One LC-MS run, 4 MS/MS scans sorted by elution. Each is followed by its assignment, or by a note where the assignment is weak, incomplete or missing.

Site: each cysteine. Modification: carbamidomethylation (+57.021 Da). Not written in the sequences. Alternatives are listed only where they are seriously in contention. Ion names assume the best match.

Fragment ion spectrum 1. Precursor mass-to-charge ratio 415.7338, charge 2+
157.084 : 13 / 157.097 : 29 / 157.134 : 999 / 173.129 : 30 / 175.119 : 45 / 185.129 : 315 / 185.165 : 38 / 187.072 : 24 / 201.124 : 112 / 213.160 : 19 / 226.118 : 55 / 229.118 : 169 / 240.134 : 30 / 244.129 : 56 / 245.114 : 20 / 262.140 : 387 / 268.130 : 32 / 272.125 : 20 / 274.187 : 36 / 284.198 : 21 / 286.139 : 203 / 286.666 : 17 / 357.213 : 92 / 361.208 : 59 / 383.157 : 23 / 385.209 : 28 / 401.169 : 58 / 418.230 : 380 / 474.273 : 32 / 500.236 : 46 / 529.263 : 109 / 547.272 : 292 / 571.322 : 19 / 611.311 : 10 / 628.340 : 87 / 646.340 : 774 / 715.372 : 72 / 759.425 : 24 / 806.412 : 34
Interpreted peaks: y2 +DK at 262.140; y3 +V at 361.208; y4 +G at 418.230; y5 +E at 547.272; y6 +V at 646.340; y7 +I at 759.425; b2 +AI at 185.129; b3 +V at 284.198; y2-H2O at 244.129; y2-NH3 at 245.114; y5-H2O at 529.263; a2 at 157.134; int(GV) at 157.097; int(IV-CO) at 185.165; int(EG) at 187.072; int(VE-CO) at 201.124; int(IV) at 213.160; int(VE) at 229.118; int(VEG-H2O) at 268.130; int(GVD) at 272.125; int(VEG) at 286.139; int(VEGV) at 385.209; int(EGVD) at 401.169
Sequence: AIVEGVDK (0.95)
Molecular formula: C36H63N9O13 | Theoretical neutral mass: 829.4545 Da | Explained intensity: 87% | Bond coverage: 6 of 7 | Source protein: Nitrite oxidoreductase beta subunit (nxrB, U6BKS5) | Precursor neutral mass: 829.453 Da

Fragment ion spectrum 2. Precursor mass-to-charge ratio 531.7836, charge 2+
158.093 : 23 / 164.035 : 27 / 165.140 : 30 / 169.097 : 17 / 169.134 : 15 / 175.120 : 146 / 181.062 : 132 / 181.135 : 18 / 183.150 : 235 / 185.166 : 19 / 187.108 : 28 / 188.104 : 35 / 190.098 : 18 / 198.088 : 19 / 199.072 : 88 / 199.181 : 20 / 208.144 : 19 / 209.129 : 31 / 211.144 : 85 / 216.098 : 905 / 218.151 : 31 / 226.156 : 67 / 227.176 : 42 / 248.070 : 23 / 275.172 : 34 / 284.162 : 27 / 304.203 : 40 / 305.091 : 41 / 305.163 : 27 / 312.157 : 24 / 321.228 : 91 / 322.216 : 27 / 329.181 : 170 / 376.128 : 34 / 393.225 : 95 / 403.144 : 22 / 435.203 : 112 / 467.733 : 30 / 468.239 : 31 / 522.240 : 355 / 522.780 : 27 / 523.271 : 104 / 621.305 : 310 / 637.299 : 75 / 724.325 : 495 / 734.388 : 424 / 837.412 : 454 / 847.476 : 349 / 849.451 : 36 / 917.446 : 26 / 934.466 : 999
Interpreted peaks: y2 +AK at 218.151; y3 +G at 275.172; y4 +C at 435.203; y5 +S at 522.240; y6 +V at 621.305; y7 +L at 734.388; y8 +I at 847.476; b2 +SQ at 216.098; b3 +I at 329.181; b2-H2O at 198.088; b2-NH3 at 199.072; b3-NH3 at 312.157; a2 at 188.104; p-H2O++ at 522.780; p-NH3++ at 523.271; int(VS-H2O) at 169.097; int(VS) at 187.108; int(IL-CO) at 199.181; int(IL) at 227.176; int(SC) at 248.070; int(SCG) at 305.091; int(SCGA) at 376.128
Sequence: SQILVSCGAK (0.98)
Molecular formula: C44H79N13O15S | Theoretical neutral mass: 1061.5539 Da | Explained intensity: 49% | Bond coverage: 7 of 9 | Source protein: Aminotransferase (aspC, A0ABM8RSU0) | Precursor neutral mass: 1061.553 Da

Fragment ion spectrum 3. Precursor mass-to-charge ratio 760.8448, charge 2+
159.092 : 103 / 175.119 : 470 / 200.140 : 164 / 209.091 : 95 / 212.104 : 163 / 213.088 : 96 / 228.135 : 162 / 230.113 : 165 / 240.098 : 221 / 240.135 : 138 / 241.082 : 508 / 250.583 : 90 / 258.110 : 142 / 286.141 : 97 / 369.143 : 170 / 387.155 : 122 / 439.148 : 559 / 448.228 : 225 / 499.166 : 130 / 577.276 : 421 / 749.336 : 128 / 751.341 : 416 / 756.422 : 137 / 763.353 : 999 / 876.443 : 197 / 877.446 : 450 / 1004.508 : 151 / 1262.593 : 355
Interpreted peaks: no ion series assigned
Sequence: unassigned
Precursor neutral mass: 1519.675 Da

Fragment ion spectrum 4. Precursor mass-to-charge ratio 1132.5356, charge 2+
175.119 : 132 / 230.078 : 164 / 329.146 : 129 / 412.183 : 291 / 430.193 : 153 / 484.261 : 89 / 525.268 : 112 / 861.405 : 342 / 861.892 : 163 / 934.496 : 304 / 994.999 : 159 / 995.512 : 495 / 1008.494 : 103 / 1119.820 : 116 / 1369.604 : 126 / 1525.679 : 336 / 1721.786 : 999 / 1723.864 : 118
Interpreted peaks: y1 +R at 175.119; y4 +THA at 484.261; y8 at 934.496; y11 +CCD at 1369.604; y13 +GV at 1525.679; y15 +PV at 1721.786; y15++ at 861.405; b2 +ND at 230.078; b3 +V at 329.146; b4 +T at 430.193; b4-H2O at 412.183; b5-H2O at 525.268
Sequence: NDVTLPVGVCCDGFFVTHAR (0.90)
Molecular formula: C98H150N28O30S2 | Theoretical neutral mass: 2263.0514 Da | Explained intensity: 73% | Bond coverage: 9 of 19 | Precursor neutral mass: 2263.057 Da

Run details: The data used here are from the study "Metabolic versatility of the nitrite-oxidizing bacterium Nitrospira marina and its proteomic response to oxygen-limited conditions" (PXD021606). The sample material stems from Nitrospira marina Nb-295. Filtered fixed cells lysed in SDS buffer; tube-gel trypsin digestion with reduction/alkylation; nanoLC C18 160 min gradient on Q Exactive Orbitrap, data-dependent top 15 MS/MS, m/z 380-1580. Conditions of this sample: strain: Nb-295; material: cells. The digestion used trypsin. Analysis was carried out on Q Exactive.